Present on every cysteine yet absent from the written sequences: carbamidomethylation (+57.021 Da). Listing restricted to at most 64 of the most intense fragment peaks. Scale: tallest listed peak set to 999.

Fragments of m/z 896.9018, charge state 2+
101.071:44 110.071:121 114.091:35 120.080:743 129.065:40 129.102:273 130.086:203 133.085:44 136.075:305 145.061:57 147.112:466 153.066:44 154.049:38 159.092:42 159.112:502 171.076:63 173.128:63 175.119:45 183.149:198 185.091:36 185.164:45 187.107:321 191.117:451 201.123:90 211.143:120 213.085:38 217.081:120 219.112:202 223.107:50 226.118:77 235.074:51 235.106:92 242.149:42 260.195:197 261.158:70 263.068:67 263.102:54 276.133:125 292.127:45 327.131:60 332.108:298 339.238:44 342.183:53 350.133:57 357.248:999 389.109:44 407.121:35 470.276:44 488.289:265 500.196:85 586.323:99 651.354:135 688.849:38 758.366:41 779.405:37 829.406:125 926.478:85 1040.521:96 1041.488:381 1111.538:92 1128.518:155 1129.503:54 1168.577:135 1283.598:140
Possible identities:
* AFGSM(ox)DGANFQYMPLK, secure, 99%
Mods: oxidation on M5
Chemical formula: C80H117N19O24S2
Theoretical neutral mass: 1791.7960 Da
Precursor mass error: -3.9 ppm
Intensity explained: 61%
Backbone bonds with an ion: 12 of 15
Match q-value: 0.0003
Order not shown by the fragments: A1-F2, S4-M5, G7-A8
Peaks accounted for: {"101.071": "Imm-Q", "120.080": "Imm-F", "129.065": "int. GA", "129.102": "y1-18", "130.086": "y1-17", "136.075": "Imm-Y", "145.061": "int. GS", "147.112": "y1", "183.149": "int. PL-28", "191.117": "a2", "211.143": "int. PL", "219.112": "b2", "235.074": "int. SM(ox)", "260.195": "y2", "263.068": "int. M(ox)D", "276.133": "b3", "292.127": "int. QY", "339.238": "y3-18", "342.183": "int. MPL", "357.248": "y3", "407.121": "int. GSM(ox)D", "470.276": "y4-18", "488.289": "y4", "651.354": "y5", "779.405": "y6", "926.478": "y7", "1040.521": "y8", "1168.577": "y10", "1283.598": "y11"}

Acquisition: Proteins were proteolysed with trypsin. The measurements were made on Q Exactive. Charge deconvolution was applied to those fragments whose charge was readable.